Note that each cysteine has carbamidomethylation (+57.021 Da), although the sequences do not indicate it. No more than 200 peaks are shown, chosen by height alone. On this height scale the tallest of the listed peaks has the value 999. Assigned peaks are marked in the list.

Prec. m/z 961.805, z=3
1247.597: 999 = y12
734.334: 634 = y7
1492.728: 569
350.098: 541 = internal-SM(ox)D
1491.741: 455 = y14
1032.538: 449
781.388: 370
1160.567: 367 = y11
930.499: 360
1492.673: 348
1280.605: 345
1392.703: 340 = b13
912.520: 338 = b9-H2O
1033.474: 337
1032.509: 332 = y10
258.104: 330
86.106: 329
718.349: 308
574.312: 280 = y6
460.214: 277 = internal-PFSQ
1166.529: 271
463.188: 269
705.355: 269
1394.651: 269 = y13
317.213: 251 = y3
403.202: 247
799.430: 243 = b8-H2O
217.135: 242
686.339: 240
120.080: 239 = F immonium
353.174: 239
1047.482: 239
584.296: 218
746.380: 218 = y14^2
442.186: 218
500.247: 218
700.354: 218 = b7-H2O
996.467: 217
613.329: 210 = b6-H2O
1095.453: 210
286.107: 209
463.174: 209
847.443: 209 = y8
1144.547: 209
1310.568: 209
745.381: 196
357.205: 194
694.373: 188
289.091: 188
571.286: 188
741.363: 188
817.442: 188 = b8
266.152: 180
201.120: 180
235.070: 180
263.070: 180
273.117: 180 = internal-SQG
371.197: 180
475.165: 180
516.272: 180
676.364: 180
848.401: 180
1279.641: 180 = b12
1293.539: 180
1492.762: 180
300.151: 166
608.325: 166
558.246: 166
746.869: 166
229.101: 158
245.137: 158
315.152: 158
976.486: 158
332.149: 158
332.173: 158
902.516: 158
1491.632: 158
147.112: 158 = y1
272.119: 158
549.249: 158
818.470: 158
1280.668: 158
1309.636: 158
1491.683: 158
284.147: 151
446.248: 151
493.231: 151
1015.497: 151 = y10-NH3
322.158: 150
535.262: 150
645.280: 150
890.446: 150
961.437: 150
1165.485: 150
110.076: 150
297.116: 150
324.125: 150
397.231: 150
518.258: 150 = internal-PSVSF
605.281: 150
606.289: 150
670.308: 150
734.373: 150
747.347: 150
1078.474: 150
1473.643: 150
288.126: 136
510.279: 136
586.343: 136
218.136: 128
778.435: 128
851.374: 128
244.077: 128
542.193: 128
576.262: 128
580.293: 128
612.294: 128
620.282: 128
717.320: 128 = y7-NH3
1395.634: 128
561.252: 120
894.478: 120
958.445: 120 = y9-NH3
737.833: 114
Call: LPSVSFSVISM(ox)DLPFSQGQICGAEGIK (fairly high, 90%)
PTMs: oxidation on M11 | Molecular formula: C127H203N31O41S2 | Calculated monoisotopic mass: 2882.4194 Da | Explained intensity: 29% | Bond coverage: 12 of 26 | Observed mass: 2882.393 Da | Order taken from the database: L1-V8, I9-D12, G18-Q19, G22-E24, G25-I26

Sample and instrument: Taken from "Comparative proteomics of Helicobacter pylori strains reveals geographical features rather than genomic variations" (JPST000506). The sample: organism: Helicobacter pylori. Proteins were subjected to digestion with trypsin.